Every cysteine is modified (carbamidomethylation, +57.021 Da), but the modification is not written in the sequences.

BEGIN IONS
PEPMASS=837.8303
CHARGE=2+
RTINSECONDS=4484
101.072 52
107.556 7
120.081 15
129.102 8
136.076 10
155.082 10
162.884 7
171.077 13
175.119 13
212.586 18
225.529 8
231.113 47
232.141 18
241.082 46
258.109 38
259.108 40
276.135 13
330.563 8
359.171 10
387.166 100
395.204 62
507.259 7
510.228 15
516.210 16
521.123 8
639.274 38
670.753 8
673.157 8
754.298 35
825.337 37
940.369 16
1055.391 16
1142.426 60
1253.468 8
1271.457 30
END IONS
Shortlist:
1. QFQESDDADEDYGR (0.99)
Molecular formula: C68H95N19O31
Mass error: +1.1 ppm
Intensity explained: 74%
Cleavages seen: 12 of 13
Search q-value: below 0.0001
Protein match: Nuclear ubiquitous casein and cyclin-dependent kinase substrate 1 (NUCKS1, Q9H1E3)
Observed mass: 1673.646 Da
Peptide ends: one end was not made by the enzyme
Peak identities: 175.12 (y1), 232.14 (y2), 395.20 (y3), 510.23 (y4), 639.27 (y5), 754.30 (y6), 825.34 (y7), 940.37 (y8), 1055.39 (y9), 1142.43 (y10), 1271.46 (y11), 276.14 (b2), 259.11 (b2-NH3), 387.17 (b3-NH3), 516.21 (b4-NH3), 101.07 (a1), 258.11 (QE internal), 120.08 (immonium F), 136.08 (immonium Y)

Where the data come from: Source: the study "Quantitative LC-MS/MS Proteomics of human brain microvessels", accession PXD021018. Sample origin: Homo sapiens. Sample details: material: brain microvessels; extract: tryptic peptides (FASP). The enzyme used for digestion was trypsin. Setup: Q Exactive HF, HCD.